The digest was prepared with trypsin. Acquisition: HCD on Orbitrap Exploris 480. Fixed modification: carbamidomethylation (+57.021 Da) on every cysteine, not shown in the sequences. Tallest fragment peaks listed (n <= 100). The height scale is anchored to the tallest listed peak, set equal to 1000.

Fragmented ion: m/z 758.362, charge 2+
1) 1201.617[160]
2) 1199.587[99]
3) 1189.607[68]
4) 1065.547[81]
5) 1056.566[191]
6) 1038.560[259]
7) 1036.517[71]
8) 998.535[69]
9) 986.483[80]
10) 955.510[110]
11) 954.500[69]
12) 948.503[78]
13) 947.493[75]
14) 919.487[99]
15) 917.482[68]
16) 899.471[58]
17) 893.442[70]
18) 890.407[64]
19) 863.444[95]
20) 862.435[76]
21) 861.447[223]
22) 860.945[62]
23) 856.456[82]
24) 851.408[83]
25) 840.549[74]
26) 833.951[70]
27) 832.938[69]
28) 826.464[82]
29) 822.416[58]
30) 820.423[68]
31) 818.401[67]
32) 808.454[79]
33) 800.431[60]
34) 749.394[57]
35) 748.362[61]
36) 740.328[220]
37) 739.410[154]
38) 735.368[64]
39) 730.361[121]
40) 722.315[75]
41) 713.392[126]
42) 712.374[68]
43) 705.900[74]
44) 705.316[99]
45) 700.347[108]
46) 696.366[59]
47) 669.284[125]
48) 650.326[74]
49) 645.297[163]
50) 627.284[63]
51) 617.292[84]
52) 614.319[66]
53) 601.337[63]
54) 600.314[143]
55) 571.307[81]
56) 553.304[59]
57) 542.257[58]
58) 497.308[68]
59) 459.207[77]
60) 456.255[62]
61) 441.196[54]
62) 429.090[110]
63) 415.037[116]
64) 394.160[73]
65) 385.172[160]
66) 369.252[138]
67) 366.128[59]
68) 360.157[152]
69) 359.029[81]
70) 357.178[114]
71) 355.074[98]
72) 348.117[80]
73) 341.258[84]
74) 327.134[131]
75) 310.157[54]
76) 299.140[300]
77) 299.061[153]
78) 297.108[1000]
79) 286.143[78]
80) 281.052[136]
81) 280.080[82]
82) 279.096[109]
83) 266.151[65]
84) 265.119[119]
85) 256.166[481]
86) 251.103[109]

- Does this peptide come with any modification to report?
  No, nothing to report.

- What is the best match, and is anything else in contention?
  GVVLQDTLETYYD
How sure: confident, 99%

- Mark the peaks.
  297.108 [y2], 256.166 [b3], 1038.560 [b10-H2O], 1056.566 [b10], 1201.617 [b11-H2O], 369.252 [b4], 713.392 [b7], 357.178 [internal LQD], 955.510 [b9], 279.096 [y2-H2O], 341.258 [a4], 826.464 [b8], 808.454 [b8-H2O], 459.207 [internal DTLE], 394.160 [internal ETY], 497.308 [b5], 696.366 [b7-NH3]

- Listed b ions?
  b3, b4, b5, b7, b8, b9 and b10.

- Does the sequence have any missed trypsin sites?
  Missed cleavages: none.

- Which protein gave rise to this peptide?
  4-hydroxyphenylpyruvate dioxygenase (hppD, A0A7Y4IEA7), residues 260 to 272.